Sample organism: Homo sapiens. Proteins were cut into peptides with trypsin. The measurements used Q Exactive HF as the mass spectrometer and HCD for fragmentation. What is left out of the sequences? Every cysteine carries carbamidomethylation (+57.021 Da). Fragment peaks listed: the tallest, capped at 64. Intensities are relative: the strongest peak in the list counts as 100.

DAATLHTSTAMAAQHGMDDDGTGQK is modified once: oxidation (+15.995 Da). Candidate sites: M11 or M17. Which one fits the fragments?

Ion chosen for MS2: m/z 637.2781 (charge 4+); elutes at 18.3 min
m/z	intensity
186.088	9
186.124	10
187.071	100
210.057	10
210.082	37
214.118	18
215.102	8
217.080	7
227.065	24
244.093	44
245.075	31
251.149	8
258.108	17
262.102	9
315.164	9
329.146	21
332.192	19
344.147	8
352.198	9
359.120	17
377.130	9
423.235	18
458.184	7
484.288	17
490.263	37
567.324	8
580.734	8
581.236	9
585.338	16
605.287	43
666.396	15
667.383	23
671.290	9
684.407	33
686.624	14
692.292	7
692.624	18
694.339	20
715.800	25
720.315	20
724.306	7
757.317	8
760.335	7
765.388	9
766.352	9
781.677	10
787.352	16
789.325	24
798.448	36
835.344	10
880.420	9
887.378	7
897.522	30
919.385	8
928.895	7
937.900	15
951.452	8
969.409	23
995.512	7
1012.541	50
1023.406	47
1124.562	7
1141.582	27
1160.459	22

When tested against y14++ at 715.800, y10 at 1023.406 and y11 at 1160.459, the placement at M11 holds and the placement at M17 does not. The modification resides on M11; written in full, DAATLHTSTAM(ox)AAQHGMDDDGTGQK.

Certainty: 99%
Ion assignments: 187.071 (b2) | 258.108 (b3) | 315.164 (y3-NH3) | 332.192 (y3) | 352.198 (int TLH) | 423.235 (int ATLH) | 490.263 (y5) | 580.734 (y11++) | 581.236 (y11++ M+1) | 605.287 (y6) | 671.290 (y13-H2O++) | 692.292 (y20+++) | 715.800 (y14++) | 720.315 (y7) | 757.317 (y15-CH4SO++) | 787.352 (y23+++) | 789.325 (y15++) | 835.344 (y8) | 880.420 (b9-H2O) | 951.452 (b10-H2O) | 969.409 (y19++) | 1023.406 (y10) | 1160.459 (y11)